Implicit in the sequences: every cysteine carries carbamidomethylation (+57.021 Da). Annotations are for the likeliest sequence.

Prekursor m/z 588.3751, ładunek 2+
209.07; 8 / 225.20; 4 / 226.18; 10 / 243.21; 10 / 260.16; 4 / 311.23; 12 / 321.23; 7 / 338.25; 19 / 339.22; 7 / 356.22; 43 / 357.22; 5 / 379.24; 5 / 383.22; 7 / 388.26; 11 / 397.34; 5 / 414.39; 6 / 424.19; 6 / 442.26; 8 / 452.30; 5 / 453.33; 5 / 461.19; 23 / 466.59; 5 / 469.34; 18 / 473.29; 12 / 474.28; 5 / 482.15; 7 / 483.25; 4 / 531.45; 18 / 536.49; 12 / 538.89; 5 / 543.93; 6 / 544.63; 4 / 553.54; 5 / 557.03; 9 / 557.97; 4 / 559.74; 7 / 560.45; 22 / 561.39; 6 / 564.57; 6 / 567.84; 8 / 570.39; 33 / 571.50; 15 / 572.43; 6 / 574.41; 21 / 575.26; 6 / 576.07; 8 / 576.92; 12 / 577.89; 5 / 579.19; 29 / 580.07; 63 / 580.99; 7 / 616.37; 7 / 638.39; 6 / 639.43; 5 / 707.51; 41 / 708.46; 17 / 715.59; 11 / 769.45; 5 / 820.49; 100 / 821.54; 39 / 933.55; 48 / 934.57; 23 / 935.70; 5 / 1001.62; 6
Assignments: 461.19 y_4+ | 560.45 y_5+ | 707.51 y_6+ | 820.49 y_7+ | 933.55 y_8+ | 531.45 y_9++ | 243.21 b_2+ | 356.22 b_3+ | 469.34 b_4+ | 616.37 b_5+ | 715.59 b_6+ | 1001.62 b_9+ | 225.20 b_2-H2O+ | 226.18 b_2-NH3+ | 338.25 b_3-H2O+ | 452.30 b_4-NH3+ | 579.19 prec-H2O++ | 357.22 b_3+ M+1 | 561.39 y_5+ M+1 | 708.46 y_6+ M+1 | 821.54 y_7+ M+1 | 934.57 y_8+ M+1
Possible peptides:
1. NKILFVGTKR: 0.99
Molecular formula: C54H94N16O13 | Calculated monoisotopic mass: 1174.7186 Da | Bond coverage: 7 of 9 | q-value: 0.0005 | Measured neutral mass: 1174.736 Da | Order taken from the database: G7-K9

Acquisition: Sample details: organism: Azotobacter chroococcum; strain: NCIMB 8003; material: cells. Protein digestion was performed with trypsin. For these measurements the instrument was Orbitrap Fusion and fragmentation was done by CID. MS2 resolution: low (0.5 m/z tolerance).